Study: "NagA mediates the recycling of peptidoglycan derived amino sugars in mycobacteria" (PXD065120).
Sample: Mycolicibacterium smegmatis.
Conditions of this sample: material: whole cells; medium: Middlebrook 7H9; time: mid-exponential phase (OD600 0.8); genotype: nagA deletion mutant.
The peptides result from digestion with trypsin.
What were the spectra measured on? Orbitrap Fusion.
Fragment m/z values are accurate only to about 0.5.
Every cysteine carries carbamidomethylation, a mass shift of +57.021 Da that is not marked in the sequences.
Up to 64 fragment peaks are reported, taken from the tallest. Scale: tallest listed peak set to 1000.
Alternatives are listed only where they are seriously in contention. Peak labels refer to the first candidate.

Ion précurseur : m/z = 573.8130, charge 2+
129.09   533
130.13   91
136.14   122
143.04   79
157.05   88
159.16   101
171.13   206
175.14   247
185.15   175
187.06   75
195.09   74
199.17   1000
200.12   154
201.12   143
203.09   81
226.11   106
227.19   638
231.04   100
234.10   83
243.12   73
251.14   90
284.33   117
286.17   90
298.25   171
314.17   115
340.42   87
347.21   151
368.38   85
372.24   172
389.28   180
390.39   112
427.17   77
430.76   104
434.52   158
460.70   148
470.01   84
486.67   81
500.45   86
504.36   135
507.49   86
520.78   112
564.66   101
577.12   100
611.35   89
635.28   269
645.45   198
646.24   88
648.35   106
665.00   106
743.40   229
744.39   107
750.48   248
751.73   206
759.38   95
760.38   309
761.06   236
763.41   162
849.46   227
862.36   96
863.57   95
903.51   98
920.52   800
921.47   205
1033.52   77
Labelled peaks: y3 = 389.28; y4 = 504.36; y5 = 635.28; y6 = 750.48; y7 = 849.46; y8 = 920.52; y9 = 1033.52; b2 = 227.19; b3 = 298.25; y1-H2O = 129.09; y3-NH3 = 372.24; a2 = 199.17; y8 M+1 = 921.47
Best hit: IIAVDMDNKK [99%]
Calculated mass: 1145.6114 Da; Precursor error: +0.0 ppm; Share of listed intensity explained: 43%; Bonds covered: 7 of 9; Precursor neutral mass: 1145.611 Da